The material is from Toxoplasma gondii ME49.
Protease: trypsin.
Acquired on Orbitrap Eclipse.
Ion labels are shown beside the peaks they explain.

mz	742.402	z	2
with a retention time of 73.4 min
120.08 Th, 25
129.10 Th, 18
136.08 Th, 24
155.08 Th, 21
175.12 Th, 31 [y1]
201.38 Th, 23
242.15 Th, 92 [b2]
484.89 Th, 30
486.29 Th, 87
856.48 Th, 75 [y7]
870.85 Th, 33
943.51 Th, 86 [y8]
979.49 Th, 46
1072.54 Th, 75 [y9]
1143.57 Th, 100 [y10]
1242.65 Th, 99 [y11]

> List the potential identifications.
LQVAESPLPC[Carbamidomethyl]LTR (0.99)

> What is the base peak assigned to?
Assignment for m/z 1143.57: y10, i.e. the last 10 residues (AESPLPCLTR), charge 1+.